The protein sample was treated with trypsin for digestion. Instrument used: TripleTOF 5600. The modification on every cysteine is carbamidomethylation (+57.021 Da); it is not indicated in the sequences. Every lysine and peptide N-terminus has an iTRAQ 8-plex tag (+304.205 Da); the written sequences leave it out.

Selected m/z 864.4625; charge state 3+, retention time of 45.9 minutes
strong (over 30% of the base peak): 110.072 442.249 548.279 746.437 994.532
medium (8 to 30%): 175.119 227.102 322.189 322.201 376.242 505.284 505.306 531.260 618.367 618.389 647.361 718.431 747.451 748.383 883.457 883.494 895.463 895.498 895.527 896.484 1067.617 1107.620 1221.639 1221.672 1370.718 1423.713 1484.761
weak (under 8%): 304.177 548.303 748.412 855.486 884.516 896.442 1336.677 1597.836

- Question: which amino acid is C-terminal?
  Arginine, symbol R.

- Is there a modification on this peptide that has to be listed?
  Modifications to report: none.

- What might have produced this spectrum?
  AELQHIATSDNLVFTVPEFR
Reliability: 0.99

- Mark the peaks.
  110.072 immonium H | 175.119 y1 | 227.102 internal-PE | 304.177 y2-H2O | 322.189 y2 | 442.249 b5^2+ | 505.284 b2 | 531.260 y4-NH3 | 548.279 y4 | 618.367 b3 | 647.361 y5 | 746.437 b4 | 748.412 y6 | 883.494 b5 | 895.463 y7 | 994.532 y8 | 1067.617 b7 | 1107.620 y9 | 1221.672 y10 | 1336.677 y11 | 1370.718 b10 | 1423.713 y12 | 1484.761 b11 | 1597.836 b12

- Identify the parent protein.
  Collagen type VI alpha 3 chain (COL6A3, A0ABI7X184), residues 181 to 200.

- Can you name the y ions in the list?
  y1, y2, y4, y5, y6, y7, y8, y9, y10, y11 and y12.

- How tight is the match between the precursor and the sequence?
  The calculated m/z is 864.4639, so the error is -1.6 ppm.